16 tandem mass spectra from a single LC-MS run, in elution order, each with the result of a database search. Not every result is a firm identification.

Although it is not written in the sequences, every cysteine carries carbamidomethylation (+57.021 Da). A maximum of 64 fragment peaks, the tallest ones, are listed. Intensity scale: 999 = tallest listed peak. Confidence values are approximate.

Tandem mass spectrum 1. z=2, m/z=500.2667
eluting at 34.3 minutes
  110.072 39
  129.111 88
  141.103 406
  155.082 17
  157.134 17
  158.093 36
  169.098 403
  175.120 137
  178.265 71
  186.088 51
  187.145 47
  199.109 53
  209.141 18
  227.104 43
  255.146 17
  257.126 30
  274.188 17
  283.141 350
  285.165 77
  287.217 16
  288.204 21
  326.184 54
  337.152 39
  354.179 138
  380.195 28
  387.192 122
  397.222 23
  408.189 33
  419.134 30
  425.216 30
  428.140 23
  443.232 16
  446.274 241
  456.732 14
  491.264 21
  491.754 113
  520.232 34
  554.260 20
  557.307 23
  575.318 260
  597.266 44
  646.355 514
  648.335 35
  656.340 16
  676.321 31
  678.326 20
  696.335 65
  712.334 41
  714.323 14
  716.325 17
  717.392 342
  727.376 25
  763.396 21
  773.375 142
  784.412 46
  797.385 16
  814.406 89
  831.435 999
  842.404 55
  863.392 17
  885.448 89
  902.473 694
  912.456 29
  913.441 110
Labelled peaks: 175.120 y1 +R, 288.204 y2 +I, 446.274 y4 +GT, 575.318 y5 +E, 646.355 y6 +A, 717.392 y7 +A, 831.435 y8 +N, 902.473 y9 +A, 169.098 b2 +PA, 283.141 b3 +N, 354.179 b4 +A, 425.216 b5 +A, 554.260 b6 +E, 712.334 b8 +GT, 158.093 y1-NH3, 557.307 y5-H2O, 814.406 y8-NH3, 885.448 y9-NH3, 443.232 y9-NH3 2+, 337.152 b4-NH3, 408.189 b5-NH3, 141.103 a2, 255.146 a3, 326.184 a4, 397.222 a5, 491.264 prec-H2O 2+, 491.754 prec-NH3 2+, 186.088 internal AN, 257.126 internal ANA
Proposed peptide: PANAAEGTIR
Conf.: 0.99
Mods: none; Theoretical neutral mass: 998.5145 Da; Explained intensity: 78%; Protein: Nucleoside diphosphate kinase (ndk, Q2KA61)

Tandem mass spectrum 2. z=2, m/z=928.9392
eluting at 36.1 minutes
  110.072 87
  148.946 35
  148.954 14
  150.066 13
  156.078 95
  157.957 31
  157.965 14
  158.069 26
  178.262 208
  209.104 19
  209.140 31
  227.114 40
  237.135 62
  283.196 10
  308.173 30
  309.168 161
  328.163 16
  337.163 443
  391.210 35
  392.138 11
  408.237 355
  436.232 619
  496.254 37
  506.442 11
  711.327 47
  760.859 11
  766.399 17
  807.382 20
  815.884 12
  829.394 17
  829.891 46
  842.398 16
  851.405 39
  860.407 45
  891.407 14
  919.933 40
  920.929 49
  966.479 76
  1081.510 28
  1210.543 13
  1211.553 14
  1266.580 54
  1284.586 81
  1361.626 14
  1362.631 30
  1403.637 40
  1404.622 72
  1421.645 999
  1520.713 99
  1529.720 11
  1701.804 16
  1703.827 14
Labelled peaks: 156.078 y1 +H, 227.114 y2 +A, 328.163 y3 +T, 496.254 y5 +PA, 766.399 y7 +RN, 966.479 y9 +AE, 1081.510 y10 +D, 1210.543 y11 +E, 1421.645 y13 +PN, 711.327 y13 2+, 1520.713 y14 +V, 760.859 y14 2+, 829.394 y15 2+ +H, 337.163 b4, 436.232 b5 +V, 891.407 b9, 1361.626 b13, 1529.720 b15 +PA, 815.884 b16 2+ +T, 1701.804 b17 +A, 851.405 b17 2+, 209.104 y2-H2O, 1403.637 y13-H2O, 1404.622 y13-NH3, 842.398 b17-H2O 2+, 309.168 a4, 408.237 a5, 919.933 prec-H2O 2+, 209.140 internal HV-CO, 237.135 internal HV, 308.173 internal AHV, 110.072 Imm-H, 1211.553 y11 M+1
Proposed peptide: GAAHVPNEDAERNPATAH
Conf.: 0.99
Mods: none; Theoretical neutral mass: 1855.8561 Da; Explained intensity: 83%; Protein: Protease HtpX homolog (htpX, Q2K2T3)

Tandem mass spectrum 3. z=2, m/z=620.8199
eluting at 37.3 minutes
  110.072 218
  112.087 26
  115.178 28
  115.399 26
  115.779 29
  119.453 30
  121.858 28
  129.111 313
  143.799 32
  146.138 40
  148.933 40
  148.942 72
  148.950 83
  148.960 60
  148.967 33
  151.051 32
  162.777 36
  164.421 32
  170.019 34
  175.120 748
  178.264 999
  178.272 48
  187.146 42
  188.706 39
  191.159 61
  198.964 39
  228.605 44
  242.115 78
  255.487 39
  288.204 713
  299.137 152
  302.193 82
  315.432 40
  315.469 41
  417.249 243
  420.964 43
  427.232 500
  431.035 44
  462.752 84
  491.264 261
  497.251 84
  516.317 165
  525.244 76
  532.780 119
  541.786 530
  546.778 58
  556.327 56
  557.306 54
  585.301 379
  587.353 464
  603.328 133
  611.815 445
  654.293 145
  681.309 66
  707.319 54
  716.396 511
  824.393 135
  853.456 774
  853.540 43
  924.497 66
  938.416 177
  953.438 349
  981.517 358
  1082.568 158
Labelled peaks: 175.120 y1 +R, 288.204 y2 +L, 417.249 y3 +E, 516.317 y4 +V, 587.353 y5 +A, 716.396 y6 +E, 853.456 y7 +H, 427.232 y7 2+, 924.497 y8 +A, 462.752 y8 2+, 981.517 y9 +G, 491.264 y9 2+, 1082.568 y10 +T, 541.786 y10 2+, 585.301 y11 2+ +S, 525.244 b6, 654.293 b7 +E, 824.393 b9 +AV, 953.438 b10 +E, 532.780 y10-H2O 2+, 242.115 b3-H2O, 299.137 b4-H2O, 707.319 b8-H2O, 497.251 a6, 611.815 prec-H2O 2+, 110.072 Imm-H, 112.087 Imm-R-NH3
Proposed peptide: ASTGAHEAVELR
Conf.: 0.99
Mods: none; Theoretical neutral mass: 1239.6208 Da; Explained intensity: 72%; Protein: Enolase (eno, Q2K8W9)

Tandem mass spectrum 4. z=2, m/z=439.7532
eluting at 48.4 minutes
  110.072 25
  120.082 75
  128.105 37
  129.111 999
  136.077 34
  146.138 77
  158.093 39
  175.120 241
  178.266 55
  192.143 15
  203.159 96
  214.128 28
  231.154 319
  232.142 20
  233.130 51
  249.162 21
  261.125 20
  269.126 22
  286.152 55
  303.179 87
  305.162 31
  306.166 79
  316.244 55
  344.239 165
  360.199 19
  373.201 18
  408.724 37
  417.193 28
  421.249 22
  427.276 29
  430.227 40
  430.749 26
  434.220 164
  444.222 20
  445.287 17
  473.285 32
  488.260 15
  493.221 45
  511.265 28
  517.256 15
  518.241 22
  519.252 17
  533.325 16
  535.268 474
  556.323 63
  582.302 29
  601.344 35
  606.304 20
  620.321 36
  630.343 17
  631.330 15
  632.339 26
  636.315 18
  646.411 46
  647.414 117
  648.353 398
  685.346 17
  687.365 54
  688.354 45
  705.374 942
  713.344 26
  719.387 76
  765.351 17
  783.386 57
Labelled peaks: 175.120 y1 +R, 360.199 y3 +NA, 488.260 y4 +Q, 601.344 y5 +L, 632.339 b5, 158.093 y1-NH3, 249.162 a2, 136.077 Imm-Y
Proposed peptide: LYLQNAR via the M+1 peak
Conf.: 0.70
Runners-up: other (0.30)

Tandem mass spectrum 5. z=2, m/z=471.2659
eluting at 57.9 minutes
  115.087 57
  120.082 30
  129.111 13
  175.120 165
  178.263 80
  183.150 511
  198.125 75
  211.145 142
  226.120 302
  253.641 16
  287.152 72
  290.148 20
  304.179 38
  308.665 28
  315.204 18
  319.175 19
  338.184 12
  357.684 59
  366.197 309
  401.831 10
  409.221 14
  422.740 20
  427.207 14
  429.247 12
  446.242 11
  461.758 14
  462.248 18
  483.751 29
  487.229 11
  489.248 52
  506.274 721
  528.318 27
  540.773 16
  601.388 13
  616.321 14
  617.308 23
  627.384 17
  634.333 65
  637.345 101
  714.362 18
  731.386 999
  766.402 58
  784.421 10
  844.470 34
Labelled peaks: 175.120 y1 +R, 338.184 y2 +Y, 409.221 y3 +A, 506.274 y4 +P, 253.641 y4 2+, 634.333 y5 +Q, 731.386 y6 +P, 366.197 y6 2+, 844.470 y7 +L, 422.740 y7 2+, 211.145 b2 +PL, 489.248 y4-NH3, 617.308 y5-NH3, 714.362 y6-NH3, 357.684 y6-NH3 2+, 183.150 a2, 198.125 internal PQ-CO, 226.120 internal PQ
Proposed peptide: PLPQPAYR
Conf.: 0.99
Mods: none; Theoretical neutral mass: 940.5131 Da; Explained intensity: 83%; Protein: Hypothetical conserved membrane protein (RHE_CH02935, Q2K634)

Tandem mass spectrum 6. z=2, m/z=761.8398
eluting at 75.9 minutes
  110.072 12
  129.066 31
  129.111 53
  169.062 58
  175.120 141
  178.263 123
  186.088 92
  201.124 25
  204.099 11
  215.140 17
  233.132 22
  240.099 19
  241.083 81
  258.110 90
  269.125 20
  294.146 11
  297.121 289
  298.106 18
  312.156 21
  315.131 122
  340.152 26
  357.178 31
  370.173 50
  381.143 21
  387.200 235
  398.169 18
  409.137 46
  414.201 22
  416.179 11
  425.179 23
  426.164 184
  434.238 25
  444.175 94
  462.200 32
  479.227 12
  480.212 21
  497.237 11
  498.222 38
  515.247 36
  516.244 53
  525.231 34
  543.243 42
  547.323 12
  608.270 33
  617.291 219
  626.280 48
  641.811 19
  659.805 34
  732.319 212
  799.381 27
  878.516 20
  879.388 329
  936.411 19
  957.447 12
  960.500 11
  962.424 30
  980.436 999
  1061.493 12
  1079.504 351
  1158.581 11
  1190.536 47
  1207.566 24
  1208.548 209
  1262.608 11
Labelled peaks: 175.120 y1 +R, 387.200 y3 +PD, 516.244 y4 +E, 617.291 y5 +T, 732.319 y6 +D, 879.388 y7 +F, 980.436 y8 +T, 1079.504 y9 +V, 1208.548 y10 +Q(+0.98), 315.131 b3 +EGQ, 444.175 b4 +Q(+0.98), 543.243 b5 +V, 370.173 y3-NH3, 962.424 y8-H2O, 1061.493 y9-H2O, 1190.536 y10-H2O, 659.805 y11-H2O 2+, 169.062 b2-H2O, 297.121 b3-H2O, 298.106 b3-NH3, 426.164 b4-H2O, 525.231 b5-H2O, 626.280 b6-H2O, 416.179 a4, 515.247 a5, 186.088 internal GQ, 201.124 internal VT, 258.110 internal QQ(+0.98), 357.178 internal QQ(+0.98)V, 414.201 internal GQQ(+0.98)V
Proposed peptide: EGQQ(+0.98)VTFDTEPDR
Conf.: 0.99
Mods: deamidation on Q4; Theoretical neutral mass: 1521.6583 Da; Explained intensity: 82%; Protein: Cold shock protein (cspA4, Q2K744)

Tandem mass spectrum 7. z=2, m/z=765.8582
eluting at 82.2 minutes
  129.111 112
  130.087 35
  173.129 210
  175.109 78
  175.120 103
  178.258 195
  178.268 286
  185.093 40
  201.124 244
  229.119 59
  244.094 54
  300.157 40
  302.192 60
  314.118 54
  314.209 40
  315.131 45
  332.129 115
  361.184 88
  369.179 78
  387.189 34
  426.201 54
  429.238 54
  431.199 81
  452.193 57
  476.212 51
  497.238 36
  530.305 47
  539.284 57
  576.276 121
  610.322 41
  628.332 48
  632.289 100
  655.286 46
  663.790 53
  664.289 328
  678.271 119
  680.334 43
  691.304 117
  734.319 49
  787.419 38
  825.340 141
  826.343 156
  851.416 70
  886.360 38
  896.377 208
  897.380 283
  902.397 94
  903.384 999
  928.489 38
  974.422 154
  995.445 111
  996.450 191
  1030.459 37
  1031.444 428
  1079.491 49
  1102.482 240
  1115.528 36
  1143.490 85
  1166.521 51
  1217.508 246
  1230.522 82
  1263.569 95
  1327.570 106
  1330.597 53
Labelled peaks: 175.120 y1 +R, 576.276 y5, 691.304 y6 +D, 903.384 y8 +PD, 452.193 y8 2+, 974.422 y9 +A, 1031.444 y10 +G, 1102.482 y11 +A, 1217.508 y12 +D, 1330.597 y13 +L, 201.124 b2 +SL, 314.209 b3 +L, 429.238 b4 +D, 628.332 b7 +AGA, 886.360 y8-NH3, 539.284 b6-H2O, 610.322 b7-H2O, 173.129 a2, 229.119 internal LD, 244.094 internal NQ(+0.98), 300.157 internal LDA, 315.131 internal ANQ(+0.98)
Proposed peptide: SLLDAGAPDDSANQ(+0.98)R
Conf.: 0.75
Runners-up: SLLDAGAPDDSAN(+0.98)QR (0.20)
Protein: Glycine--tRNA ligase alpha subunit (glyQ, Q2KBU4)

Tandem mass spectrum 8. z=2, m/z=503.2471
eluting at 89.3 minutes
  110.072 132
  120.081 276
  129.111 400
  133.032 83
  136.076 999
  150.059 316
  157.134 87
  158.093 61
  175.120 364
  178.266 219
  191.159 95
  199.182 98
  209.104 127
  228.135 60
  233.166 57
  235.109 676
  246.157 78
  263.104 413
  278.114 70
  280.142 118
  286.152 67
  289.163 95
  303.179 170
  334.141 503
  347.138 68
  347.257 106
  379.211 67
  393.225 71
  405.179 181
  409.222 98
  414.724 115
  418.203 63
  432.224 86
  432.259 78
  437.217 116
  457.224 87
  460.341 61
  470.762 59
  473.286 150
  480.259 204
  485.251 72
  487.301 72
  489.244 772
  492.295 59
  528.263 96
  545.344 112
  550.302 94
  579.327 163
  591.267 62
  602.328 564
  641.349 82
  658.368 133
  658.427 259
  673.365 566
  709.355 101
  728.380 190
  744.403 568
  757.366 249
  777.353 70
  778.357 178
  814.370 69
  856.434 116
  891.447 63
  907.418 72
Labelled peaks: 150.059 y1 +M, 457.224 y4 +HAV, 528.263 y5 +A, 641.349 y6 +L, 728.380 y7 +S, 891.447 y8 +Y, 278.114 b3 +GGY, 757.366 b8, 856.434 b9 +V, 437.217 y8-H2O 2+, 347.138 b4-H2O, 280.142 internal AHA, 379.211 internal AHAV, 393.225 internal LAHA, 409.222 internal SLAH, 110.072 Imm-H, 136.076 Imm-Y
Proposed peptide: GGYSLAHAVM
Conf.: 0.99
Mods: none; Theoretical neutral mass: 1004.4750 Da; Explained intensity: 25%; Protein: Glutamate synthase [NADPH] large chain (gltB, Q2K4B4)

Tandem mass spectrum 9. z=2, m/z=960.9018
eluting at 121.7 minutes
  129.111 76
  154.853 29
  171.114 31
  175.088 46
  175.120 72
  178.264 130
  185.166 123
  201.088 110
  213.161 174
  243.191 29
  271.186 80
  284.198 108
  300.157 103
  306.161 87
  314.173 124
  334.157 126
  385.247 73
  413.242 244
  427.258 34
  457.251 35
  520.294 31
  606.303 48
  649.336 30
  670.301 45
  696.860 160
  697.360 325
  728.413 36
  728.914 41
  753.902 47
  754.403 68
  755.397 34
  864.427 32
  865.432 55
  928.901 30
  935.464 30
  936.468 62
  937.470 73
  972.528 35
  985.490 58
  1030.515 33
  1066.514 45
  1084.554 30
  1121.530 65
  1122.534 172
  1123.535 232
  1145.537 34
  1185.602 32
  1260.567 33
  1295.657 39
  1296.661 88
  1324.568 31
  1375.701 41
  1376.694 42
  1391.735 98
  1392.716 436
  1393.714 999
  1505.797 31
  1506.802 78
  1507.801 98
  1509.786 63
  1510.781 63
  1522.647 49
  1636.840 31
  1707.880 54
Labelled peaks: 175.120 y1 +R, 670.301 y5, 1324.568 y11, 334.157 b2 +FW, 606.303 y5-CH4SO, 1145.537 y10-CH4SO, 1260.567 y11-CH4SO, 1522.647 y13-CH4SO, 306.161 a2
Proposed peptide: FWMMDDSSHIGM(+15.99)QYR via the M+1 peak
Conf.: 0.35
Runners-up: other (0.65)

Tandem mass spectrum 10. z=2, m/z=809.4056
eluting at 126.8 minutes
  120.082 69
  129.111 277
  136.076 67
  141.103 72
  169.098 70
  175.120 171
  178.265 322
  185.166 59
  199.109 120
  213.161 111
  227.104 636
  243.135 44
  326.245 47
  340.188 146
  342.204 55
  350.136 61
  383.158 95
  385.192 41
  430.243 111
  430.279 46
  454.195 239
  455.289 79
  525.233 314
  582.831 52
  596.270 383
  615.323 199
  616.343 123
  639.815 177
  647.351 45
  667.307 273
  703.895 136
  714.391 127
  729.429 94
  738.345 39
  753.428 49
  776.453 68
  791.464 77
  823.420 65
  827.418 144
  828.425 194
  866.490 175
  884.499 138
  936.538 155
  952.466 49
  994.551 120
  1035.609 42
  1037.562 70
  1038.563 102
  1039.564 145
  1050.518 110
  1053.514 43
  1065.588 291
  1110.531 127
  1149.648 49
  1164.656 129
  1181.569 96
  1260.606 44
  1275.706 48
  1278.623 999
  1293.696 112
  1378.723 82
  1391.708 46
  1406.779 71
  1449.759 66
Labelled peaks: 175.120 y1 +R, 823.420 y7, 952.466 y8 +E, 1053.514 y9 +T, 1110.531 y10 +G, 1181.569 y11 +A, 1278.623 y12 +P, 639.815 y12 2+, 1391.708 y13 +I, 227.104 b2 +PE, 340.188 b3 +I, 1260.606 y12-H2O, 199.109 a2
Proposed peptide: PEIPAGTEMVSMTVR
Conf.: 0.99
Mods: none; Theoretical neutral mass: 1616.7902 Da; Explained intensity: 31%; Protein: Pyruvate dehydrogenase E1 component subunit beta (pdhA2, Q2K8W6)

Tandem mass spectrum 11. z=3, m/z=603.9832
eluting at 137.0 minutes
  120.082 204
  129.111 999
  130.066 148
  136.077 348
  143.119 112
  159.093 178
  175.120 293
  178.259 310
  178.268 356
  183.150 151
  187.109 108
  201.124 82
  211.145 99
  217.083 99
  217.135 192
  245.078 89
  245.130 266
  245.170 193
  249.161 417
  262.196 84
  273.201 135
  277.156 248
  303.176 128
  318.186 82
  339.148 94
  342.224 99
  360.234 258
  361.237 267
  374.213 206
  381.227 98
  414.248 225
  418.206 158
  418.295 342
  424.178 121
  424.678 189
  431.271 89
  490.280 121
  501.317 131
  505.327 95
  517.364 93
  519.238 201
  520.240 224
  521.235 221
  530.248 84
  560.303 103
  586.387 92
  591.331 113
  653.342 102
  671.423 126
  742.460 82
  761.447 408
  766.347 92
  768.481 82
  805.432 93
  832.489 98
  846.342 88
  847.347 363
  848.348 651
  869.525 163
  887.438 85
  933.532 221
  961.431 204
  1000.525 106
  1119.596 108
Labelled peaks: 175.120 y1 +R, 414.248 y4 +PAA, 761.447 y7 +PLH, 381.227 y7 2+, 832.489 y8 +A, 933.532 y9 +T, 1119.596 y11 +N(+0.98)A, 560.303 y11 2+, 653.342 y12 2+ +W, 277.156 b2 +LY, 961.431 b8-NH3, 249.161 a2, 136.077 Imm-Y, 159.093 Imm-W
Proposed peptide: LYLDWN(+0.98)ATAPLHPAAR
Conf.: 0.98
Mods: deamidation on N6; Theoretical neutral mass: 1808.9210 Da; Explained intensity: 25%

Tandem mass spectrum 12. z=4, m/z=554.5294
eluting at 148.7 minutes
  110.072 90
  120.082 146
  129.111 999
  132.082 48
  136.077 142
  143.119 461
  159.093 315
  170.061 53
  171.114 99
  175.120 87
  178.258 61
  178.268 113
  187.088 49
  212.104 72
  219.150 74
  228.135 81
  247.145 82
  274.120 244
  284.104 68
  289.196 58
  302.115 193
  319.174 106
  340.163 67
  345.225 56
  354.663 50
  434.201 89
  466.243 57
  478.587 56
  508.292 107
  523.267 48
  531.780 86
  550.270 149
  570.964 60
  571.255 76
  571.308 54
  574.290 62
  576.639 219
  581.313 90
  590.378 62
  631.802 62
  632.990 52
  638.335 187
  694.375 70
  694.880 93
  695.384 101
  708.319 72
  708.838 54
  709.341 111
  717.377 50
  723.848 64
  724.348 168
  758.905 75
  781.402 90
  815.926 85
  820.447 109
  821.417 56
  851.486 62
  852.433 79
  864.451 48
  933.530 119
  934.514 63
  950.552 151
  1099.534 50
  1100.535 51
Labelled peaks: 175.120 y1 +R, 319.174 y3 +SG, 434.201 y4 +N(+0.98), 571.255 y5 +H, 708.319 y6 +H, 354.663 y6 2+, 531.780 y9 2+ +QIL, 581.313 y10 2+ +V, 638.335 y11 2+ +N, 694.880 y12 2+ +L, 758.905 y13 2+ +Q, 815.926 y14 2+ +N, 864.451 y15 2+ +P, 576.639 y15 3+, 302.115 b2 +DW, 523.267 y9-NH3 2+, 284.104 b2-H2O, 274.120 a2, 550.270 prec-NH3 4+, 340.163 internal PNQ, 110.072 Imm-H, 159.093 Imm-W, 695.384 y12 2+ M+1
Proposed peptide: DWWPNQLNVQILHHN(+0.98)SGR
Conf.: 0.98
Mods: deamidation on N15; Theoretical neutral mass: 2214.0719 Da; Explained intensity: 37%; Protein: Catalase-peroxidase (katG, Q2JZT8)

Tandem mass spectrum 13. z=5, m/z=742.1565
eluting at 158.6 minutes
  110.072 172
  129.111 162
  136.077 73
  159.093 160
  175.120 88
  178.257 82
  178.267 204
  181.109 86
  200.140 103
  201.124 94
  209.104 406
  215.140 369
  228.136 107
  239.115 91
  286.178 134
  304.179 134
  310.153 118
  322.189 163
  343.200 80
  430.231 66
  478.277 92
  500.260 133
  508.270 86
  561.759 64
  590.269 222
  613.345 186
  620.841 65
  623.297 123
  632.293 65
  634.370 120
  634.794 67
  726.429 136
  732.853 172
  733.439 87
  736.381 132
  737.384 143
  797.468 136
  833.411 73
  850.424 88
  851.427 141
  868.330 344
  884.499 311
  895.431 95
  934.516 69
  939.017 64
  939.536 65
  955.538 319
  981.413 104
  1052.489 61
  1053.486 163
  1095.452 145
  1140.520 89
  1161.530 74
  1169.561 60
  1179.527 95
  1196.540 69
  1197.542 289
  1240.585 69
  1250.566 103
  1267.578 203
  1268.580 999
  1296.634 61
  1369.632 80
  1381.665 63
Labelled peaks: 175.120 y1 +R, 500.260 y4 +SHT, 613.345 y5 +I, 726.429 y6 +I, 797.468 y7 +A, 884.499 y8 +S, 955.538 y9 +A, 478.277 y9 2+, 620.841 y12 2+ +GDI, 833.411 y23 3+, 239.115 b2 +TH, 310.153 b3 +A, 868.330 b8, 981.413 b9 +I, 1095.452 b10 +N, 343.200 internal IASA, 110.072 Imm-H, 136.077 Imm-Y
Proposed peptide: THAPEDCGINILYGHQVEDMNAGDIASAIISHTR via the M+1 peak
Conf.: 0.90
Mods: only the fixed ones; Theoretical neutral mass: 3704.7311 Da; Explained intensity: 29%; Protein: Agmatinase protein (speB1, Q2K9W6)

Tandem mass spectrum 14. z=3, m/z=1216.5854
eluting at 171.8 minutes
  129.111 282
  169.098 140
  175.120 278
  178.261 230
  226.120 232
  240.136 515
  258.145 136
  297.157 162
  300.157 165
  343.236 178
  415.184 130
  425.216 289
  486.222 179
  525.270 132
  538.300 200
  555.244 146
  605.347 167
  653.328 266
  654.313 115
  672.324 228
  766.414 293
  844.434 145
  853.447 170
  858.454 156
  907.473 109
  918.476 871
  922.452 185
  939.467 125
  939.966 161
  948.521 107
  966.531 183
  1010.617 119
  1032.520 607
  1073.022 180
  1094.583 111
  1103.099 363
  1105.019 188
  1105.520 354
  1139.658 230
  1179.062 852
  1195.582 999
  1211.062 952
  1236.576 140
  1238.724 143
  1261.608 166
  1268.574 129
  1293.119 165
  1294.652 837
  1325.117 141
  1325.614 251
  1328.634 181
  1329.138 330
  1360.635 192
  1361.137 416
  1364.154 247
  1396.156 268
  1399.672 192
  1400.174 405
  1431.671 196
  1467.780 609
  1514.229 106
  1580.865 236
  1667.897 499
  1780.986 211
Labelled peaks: 175.120 y1 +R, 922.452 y7, 939.467 y15 2+, 1105.019 y18 2+ +SED, 1211.062 y20 2+ +PD, 1268.574 y21 2+ +D, 1325.117 y22 2+ +L, 1360.635 y23 2+ +A, 1396.156 y24 2+ +A, 1431.671 y25 2+ +A, 258.145 b3 +VSA, 672.324 b7, 858.454 y7-CH4SO, 907.473 y15-CH4SO 2+, 1073.022 y18-CH4SO 2+, 1179.062 y20-CH4SO 2+, 1236.576 y21-CH4SO 2+, 1293.119 y22-CH4SO 2+, 1328.634 y23-CH4SO 2+, 1364.154 y24-CH4SO 2+, 1399.672 y25-CH4SO 2+, 169.098 b2-H2O, 240.136 b3-H2O, 654.313 b7-H2O, 300.157 internal AID, 415.184 internal IDAD, 939.966 y15 2+ M+1, 1105.520 y18 2+ M+1, 1325.614 y22 2+ M+1, 1329.138 y23-CH4SO 2+ M+1, 1361.137 y23 2+ M+1, 1400.174 y25-CH4SO 2+ M+1
Proposed peptide: VSAIDADLAAALDPDSEDRVTQLENDQVLM(+15.99)EMR via the M+1 peak
Conf.: 0.60
Runners-up: VSAIDADLAAALDPDSEDRVTQLENDQVLMEM(+15.99)R via the M+1 peak (0.30)
Protein: DnaK suppressor protein (RHE_PC00110, Q2K1F6)

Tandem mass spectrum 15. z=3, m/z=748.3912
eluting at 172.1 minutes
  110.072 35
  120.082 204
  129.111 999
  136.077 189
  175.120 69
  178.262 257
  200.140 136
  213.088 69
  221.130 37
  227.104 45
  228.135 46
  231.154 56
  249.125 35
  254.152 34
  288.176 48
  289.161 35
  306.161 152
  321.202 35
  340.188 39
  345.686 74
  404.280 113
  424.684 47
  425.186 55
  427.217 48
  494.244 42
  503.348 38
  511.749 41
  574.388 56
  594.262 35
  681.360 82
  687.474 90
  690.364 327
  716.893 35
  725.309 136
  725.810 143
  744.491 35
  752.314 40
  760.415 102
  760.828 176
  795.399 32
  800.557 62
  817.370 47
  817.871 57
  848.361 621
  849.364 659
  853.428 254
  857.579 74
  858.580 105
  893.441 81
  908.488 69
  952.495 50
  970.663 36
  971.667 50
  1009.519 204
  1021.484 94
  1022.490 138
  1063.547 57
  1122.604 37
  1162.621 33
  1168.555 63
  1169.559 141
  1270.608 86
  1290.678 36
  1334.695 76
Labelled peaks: 175.120 y1 +R, 494.244 y4 +MST, 690.364 y6 +PV, 345.686 y6 2+, 853.428 y7 +Y, 427.217 y7 2+, 952.495 y8 +V, 1009.519 y9 +G, 1122.604 y10 +I, 1334.695 y12 +PD, 228.135 b2 +NI, 681.360 b7, 795.399 b9 +GG, 908.488 b10 +L, 1290.678 b14, 200.140 a2, 340.188 internal IPE, 136.077 Imm-Y
Proposed peptide: NIPELGGGGLPDIGVYPVMSTR via the M+1 peak
Conf.: 0.99
Mods: none; Theoretical neutral mass: 2241.1464 Da; Explained intensity: 24%; Protein: Probable oxidoreductase protein (RHE_CH00272, Q2KDJ1)

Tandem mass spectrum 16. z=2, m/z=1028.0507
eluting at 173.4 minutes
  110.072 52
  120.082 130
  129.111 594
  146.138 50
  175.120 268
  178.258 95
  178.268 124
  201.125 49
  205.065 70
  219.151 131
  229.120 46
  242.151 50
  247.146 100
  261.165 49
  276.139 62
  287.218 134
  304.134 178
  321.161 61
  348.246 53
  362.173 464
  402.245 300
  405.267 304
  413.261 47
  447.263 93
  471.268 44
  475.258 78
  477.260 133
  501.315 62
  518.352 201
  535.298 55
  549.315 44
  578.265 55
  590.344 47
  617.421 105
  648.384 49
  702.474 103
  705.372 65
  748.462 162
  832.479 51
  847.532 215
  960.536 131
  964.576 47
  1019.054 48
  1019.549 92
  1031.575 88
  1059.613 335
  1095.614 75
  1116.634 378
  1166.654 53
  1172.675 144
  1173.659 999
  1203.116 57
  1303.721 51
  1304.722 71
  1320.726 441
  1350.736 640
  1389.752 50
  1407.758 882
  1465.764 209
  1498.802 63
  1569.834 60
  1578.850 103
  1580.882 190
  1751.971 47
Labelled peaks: 175.120 y1 +R, 1172.675 y10, 1303.721 y11 +M, 242.151 b2 +QI, 1019.054 prec-NH3 2+, 110.072 Imm-H, 120.082 Imm-F, 1019.549 prec-NH3 2+ M+1, 1304.722 y11 M+1
Proposed peptide: QIMIAGHMPLIGEFLLDR via the M+1 peak
Conf.: 0.30
Runners-up: RPDAAAPAAARPAPGAAAPAGAR via the M+1 peak (0.25); other (0.45)

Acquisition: In terms of species, the sample is from Rhizobium etli CFN 42. Sample details: strain: CFN42; material: bacteroids from root nodules; setting: symbiosis with Phaseolus vulgaris; time: 18 days post-inoculation. The digest was prepared with trypsin. Data were collected with HCD fragmentation on LTQ.